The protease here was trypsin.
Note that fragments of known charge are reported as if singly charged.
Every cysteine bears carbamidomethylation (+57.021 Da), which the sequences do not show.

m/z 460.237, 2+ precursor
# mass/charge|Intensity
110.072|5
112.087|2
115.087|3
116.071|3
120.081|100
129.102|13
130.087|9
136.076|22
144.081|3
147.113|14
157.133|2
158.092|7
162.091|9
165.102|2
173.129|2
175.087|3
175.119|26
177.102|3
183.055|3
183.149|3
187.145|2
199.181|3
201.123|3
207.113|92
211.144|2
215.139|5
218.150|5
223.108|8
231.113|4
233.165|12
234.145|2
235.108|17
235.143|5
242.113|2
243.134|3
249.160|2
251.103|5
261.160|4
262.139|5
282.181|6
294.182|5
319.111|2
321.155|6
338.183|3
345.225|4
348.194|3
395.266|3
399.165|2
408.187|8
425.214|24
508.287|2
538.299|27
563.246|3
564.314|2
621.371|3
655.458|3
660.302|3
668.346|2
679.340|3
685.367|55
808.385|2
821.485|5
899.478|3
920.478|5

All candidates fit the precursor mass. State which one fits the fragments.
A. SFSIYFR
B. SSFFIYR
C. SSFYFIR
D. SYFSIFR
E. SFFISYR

Option E.

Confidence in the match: 0.98
Matched peaks: 120.081 imm F; 207.113 a2; 685.367 y5; 538.299 y4; 175.119 y1; 425.214 y3; 136.076 imm Y; 235.108 b2; 233.165 FI-CO internal; 223.108 SY-CO internal; 408.187 y3-NH3; 158.092 y1-NH3; 321.155 y2-NH3; 251.103 SY internal; 261.160 FI internal; 338.183 y2; 348.194 FIS internal; 201.123 IS internal; 173.129 IS-CO internal; 668.346 y5-NH3; 112.087 imm R-NH3